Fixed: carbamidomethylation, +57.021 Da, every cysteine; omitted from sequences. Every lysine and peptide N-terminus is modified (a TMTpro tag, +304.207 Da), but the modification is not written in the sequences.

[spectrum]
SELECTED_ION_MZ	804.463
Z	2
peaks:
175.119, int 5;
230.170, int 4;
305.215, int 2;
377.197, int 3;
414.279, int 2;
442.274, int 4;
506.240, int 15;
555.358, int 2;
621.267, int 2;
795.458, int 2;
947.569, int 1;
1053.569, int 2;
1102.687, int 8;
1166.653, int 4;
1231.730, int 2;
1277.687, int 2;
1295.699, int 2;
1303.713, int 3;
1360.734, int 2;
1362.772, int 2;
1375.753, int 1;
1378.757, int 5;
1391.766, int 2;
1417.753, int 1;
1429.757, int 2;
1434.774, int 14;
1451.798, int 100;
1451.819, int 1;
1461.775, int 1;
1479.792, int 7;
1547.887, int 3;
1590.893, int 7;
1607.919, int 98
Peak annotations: 175.12 (y1 +R), 377.20 (y3 +MA), 506.24 (y4 +E), 621.27 (y5 +D), 1053.57 (y6 +K), 1166.65 (y7 +L), 442.27 (b1 +H), 555.36 (b2 +L), 1102.69 (b4 +KD), 1231.73 (b5 +E), 1362.77 (b6 +M), 414.28 (a1), 795.46 (parent-18^2), 1607.92 (parent), 305.22 (tag ion)
Peptide: HLKDEMAR
Match probability: 99%
Other contenders: none in contention
Matched intensity: 49%
Cleavages seen: 7 of 7
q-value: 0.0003
From protein: Desmin (DES, A0A9F2KTA2)
Residues: 365-372

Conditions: This sample is of Python bivittatus origin. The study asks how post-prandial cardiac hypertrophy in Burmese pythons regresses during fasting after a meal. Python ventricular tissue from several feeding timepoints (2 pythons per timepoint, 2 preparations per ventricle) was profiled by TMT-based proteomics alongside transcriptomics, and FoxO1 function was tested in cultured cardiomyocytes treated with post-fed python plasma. Experimental condition: material: heart ventricle tissue; mixed: pooled feeding timepoints (TMT multiplex). Proteolytic enzyme: trypsin. Instrument used: Q Exactive HF-X. Where isotope peaks gave a fragment's charge, it was converted to its singly charged m/z.